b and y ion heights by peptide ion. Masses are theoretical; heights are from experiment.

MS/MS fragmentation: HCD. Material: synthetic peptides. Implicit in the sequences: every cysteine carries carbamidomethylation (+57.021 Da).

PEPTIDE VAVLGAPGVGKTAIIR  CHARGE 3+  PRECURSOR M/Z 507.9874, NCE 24
171.113: I = 246 "b2"
175.119: I = 7 "y1"
270.181: I = 232 "b3"
288.203: I = 3 "y2"
383.265: I = 44 "b4"
440.287: I = 6 "b5"
457.793: I = 5 "y9(2+)"
475.295: I = 3 "b11(2+)"
506.319: I = 217 "y10(2+)"
511.324: I = 4 "b6"
541.838: I = 64 "y11(2+)"
561.338: I = 6 "b13(2+)"
570.348: I = 1000 "y12(2+)"
573.372: I = 9 "y5"
617.880: I = 6 "b14(2+)"
626.890: I = 831 "y13(2+)"
676.425: I = 538 "y14(2+)"
711.943: I = 166 "y15(2+)"
758.488: I = 27 "y7"
914.578: I = 6 "y9"
1011.631: I = 37 "y10"
1139.690: I = 5 "y12"

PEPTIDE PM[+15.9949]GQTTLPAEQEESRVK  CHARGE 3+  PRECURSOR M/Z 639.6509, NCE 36
147.113: I = 475 "y1"
245.095: I = 185 "b2"
430.175: I = 148 "b4"
489.314: I = 385 "y4"
586.799: I = 350 "y10(2+)"
618.357: I = 392 "y5"
632.271: I = 187 "b6"
747.400: I = 573 "y6"
875.458: I = 546 "y7"
1004.501: I = 494 "y8"
1075.538: I = 447 "y9"
1172.591: I = 1000 "y10"

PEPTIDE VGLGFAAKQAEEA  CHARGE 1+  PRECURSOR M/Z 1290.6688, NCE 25
474.271: I = 61 "b5"
545.308: I = 168 "b6"
547.236: I = 37 "y5"
616.345: I = 312 "b7"
675.331: I = 562 "y6"
744.440: I = 698 "b8"
746.368: I = 416 "y7"
817.405: I = 238 "y8"
872.499: I = 953 "b9"
943.536: I = 799 "b10"
964.473: I = 65 "y9"
1021.495: I = 210 "y10"
1072.579: I = 851 "b11"
1134.579: I = 109 "y11"
1191.600: I = 104 "y12"
1201.621: I = 1000 "b12"

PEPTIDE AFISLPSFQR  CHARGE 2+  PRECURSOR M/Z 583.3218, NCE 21
175.119: I = 8 "y1"
219.113: I = 239 "b2"
303.178: I = 8 "y2"
317.669: I = 10 "y5(2+)"
332.197: I = 135 "b3"
374.211: I = 26 "y6(2+)"
417.727: I = 2 "y7(2+)"
419.229: I = 112 "b4"
450.246: I = 7 "y3"
474.269: I = 161 "y8(2+)"
532.313: I = 128 "b5"
537.278: I = 18 "y4"
547.803: I = 16 "y9(2+)"
629.366: I = 3 "b6"
634.331: I = 1000 "y5"
716.398: I = 1 "b7"
747.415: I = 98 "y6"
834.447: I = 390 "y7"
947.531: I = 126 "y8"
991.525: I = 2 "b9"

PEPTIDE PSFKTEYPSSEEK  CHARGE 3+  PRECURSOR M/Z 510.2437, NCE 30
147.113: I = 96 "y1"
185.092: I = 128 "b2"
203.103: I = 15 "y3(2+)"
276.155: I = 137 "y2"
338.661: I = 493 "y6(2+)"
345.676: I = 53 "b6(2+)"
405.198: I = 18 "y3"
420.193: I = 50 "y7(2+)"
427.208: I = 145 "b7(2+)"
460.255: I = 69 "b4"
475.735: I = 52 "b8(2+)"
492.230: I = 122 "y4"
519.251: I = 11 "b9(2+)"
579.262: I = 313 "y5"
599.285: I = 123 "y10(2+)"
627.288: I = 17 "b11(2+)"
672.820: I = 57 "y11(2+)"
676.315: I = 1000 "y6"
690.346: I = 103 "b6"
716.336: I = 332 "y12(2+)"
839.378: I = 137 "y7"
853.409: I = 160 "b7"
968.421: I = 63 "y8"
1069.468: I = 177 "y9"
1197.563: I = 18 "y10"

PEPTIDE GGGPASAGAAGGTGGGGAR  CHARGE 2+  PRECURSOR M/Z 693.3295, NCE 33
175.119: I = 112 "y1"
340.162: I = 117 "b5"
427.194: I = 180 "b6"
474.242: I = 99 "y6"
498.231: I = 97 "b7"
607.797: I = 207 "y16(2+)"
632.311: I = 101 "y8"
689.333: I = 519 "y9"
760.370: I = 555 "y10"
831.407: I = 253 "y11"
888.428: I = 1000 "y12"
959.465: I = 668 "y13"
1046.497: I = 433 "y14"

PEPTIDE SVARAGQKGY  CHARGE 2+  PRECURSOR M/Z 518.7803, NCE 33
182.081: I = 340 "y1"
187.108: I = 976 "b2"
239.103: I = 401 "y2"
367.198: I = 274 "y3"
399.733: I = 71 "b8(2+)"
414.246: I = 190 "b4"
425.730: I = 115 "y8(2+)"
428.243: I = 658 "b9(2+)"
475.264: I = 40 "y9(2+)"
485.283: I = 95 "b5"
542.305: I = 166 "b6"
623.315: I = 47 "y6"
670.363: I = 1000 "b7"
779.416: I = 73 "y7"
798.458: I = 478 "b8"